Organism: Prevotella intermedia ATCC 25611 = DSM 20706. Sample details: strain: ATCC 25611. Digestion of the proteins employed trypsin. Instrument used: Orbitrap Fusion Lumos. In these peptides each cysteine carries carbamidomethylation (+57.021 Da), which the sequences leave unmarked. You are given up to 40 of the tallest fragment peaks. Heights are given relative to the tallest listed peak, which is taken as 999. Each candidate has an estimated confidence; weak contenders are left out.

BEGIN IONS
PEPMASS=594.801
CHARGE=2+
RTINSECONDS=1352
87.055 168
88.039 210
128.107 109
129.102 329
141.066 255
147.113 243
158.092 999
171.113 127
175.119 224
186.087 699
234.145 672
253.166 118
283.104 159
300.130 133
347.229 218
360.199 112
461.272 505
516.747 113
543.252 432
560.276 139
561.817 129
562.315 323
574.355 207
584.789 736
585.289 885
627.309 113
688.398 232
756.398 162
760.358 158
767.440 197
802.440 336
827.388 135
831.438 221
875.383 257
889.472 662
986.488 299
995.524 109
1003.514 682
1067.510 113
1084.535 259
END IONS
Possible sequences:
#1 NANSNNINISK, firm, 99%
Formula: C47H81N17O19
Calculated mass: 1187.5895 Da
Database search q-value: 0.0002
Termini: one end was not made by the enzyme
Order taken from the database: N1-A2
Peak labels:
- a_2+, 158.092
- b_2+, 186.087
- y_9+, 1003.514
- y_2+, 234.145
- y_8+, 889.472
- y_4+, 461.272
- y_7+, 802.440
- y_1-H2O+, 129.102
- y_9-NH3+, 986.488
- y_1+, 147.113
- y_6+, 688.398
- y_3+, 347.229
- y_5+, 574.355
- a_1+, 87.055
- b_3-NH3+, 283.104
- b_3+, 300.130